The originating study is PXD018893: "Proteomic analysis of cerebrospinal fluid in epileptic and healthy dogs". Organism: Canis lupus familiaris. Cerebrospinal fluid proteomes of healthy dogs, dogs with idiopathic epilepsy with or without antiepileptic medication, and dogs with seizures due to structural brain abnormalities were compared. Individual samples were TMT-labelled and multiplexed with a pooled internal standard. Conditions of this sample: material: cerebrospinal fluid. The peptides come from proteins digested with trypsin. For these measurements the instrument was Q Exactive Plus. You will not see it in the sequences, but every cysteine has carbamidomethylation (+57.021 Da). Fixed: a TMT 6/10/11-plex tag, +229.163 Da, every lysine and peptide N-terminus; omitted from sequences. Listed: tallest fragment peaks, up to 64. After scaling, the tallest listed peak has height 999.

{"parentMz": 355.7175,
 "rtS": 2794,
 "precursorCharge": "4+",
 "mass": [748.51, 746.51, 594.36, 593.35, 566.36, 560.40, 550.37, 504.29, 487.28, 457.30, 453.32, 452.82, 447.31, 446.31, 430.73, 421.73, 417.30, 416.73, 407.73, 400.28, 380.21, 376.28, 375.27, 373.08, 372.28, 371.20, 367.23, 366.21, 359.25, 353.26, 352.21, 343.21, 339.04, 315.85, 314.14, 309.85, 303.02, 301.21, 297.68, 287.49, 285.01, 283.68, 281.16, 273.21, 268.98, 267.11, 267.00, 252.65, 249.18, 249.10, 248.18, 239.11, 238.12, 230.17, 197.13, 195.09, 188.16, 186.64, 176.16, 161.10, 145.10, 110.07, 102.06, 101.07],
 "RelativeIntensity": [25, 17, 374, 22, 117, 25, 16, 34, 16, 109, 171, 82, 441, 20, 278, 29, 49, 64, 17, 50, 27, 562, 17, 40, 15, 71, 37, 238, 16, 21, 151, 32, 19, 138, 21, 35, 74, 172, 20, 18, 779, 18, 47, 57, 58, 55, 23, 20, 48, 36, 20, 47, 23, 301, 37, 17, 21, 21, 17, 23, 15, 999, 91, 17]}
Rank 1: HHGPTITAK, probability 85%; alternatively HHGPTTIAK, probability 10%
Two adjacent residues could be the other way round.
Elemental formula: C58[13C]8H108N16[15N]2O16 | Share of listed intensity explained: 40% | Bonds covered: 6 of 8
Annotation under the best match:
| m/z | ion |
|---|---|
| 110.07 | imm(H) |
| 376.28 | y1 |
| 447.31 | y2 |
| 230.17 | cleaved tag |
| 371.20 | b5-H2O++ |
| 281.16 | b3++ |
| 367.23 | b1 |
| 504.29 | b2 |
| 380.21 | b5++ |
| 252.65 | b2++ |
| 359.25 | y1-NH3 |
| 487.28 | b7++ |